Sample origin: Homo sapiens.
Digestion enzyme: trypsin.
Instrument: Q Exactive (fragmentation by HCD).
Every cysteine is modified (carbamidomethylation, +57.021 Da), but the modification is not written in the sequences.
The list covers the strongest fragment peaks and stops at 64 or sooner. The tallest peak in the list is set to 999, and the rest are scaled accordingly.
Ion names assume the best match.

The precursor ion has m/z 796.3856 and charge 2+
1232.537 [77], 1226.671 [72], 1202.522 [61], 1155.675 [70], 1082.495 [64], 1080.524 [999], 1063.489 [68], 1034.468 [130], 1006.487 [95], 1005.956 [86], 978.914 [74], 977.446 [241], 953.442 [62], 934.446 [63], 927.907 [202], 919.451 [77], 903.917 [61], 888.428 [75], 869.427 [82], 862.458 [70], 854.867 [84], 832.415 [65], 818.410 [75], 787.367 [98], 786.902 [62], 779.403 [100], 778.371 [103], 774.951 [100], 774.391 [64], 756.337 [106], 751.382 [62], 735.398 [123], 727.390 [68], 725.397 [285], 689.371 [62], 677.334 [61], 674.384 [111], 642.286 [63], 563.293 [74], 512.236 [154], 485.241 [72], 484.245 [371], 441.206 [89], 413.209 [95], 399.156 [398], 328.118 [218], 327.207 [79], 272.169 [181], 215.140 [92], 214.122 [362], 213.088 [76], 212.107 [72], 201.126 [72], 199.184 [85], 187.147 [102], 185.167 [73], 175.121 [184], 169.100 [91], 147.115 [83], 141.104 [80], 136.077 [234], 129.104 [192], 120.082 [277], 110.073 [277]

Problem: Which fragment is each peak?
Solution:
147.12 y1
642.29 y5
756.34 y6
869.43 y7
1080.52 y9
169.10 b2
399.16 b4
512.24 b5
129.10 y1-H2O
1063.49 y9-NH3
818.41 b8-H2O
141.10 a2
484.25 a5
787.37 p-H2O^2
328.12 internal-PDD
441.21 internal-PDDI
120.08 F immonium

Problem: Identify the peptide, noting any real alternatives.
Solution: APDDIPNINSTCFK [very high]

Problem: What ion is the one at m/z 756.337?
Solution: The m/z 756.337 peak is y6, meaning the last 6 residues (NSTCFK), charge 1+.

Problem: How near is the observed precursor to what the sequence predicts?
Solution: Compared with the calculated m/z (796.3747), the error amounts to +13.7 ppm.

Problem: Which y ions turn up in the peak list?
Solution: y1, y5, y6, y7 and y9.

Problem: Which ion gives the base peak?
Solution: Peak m/z 1080.524 -> y9: the last 9 residues (PNINSTCFK), charge 1+.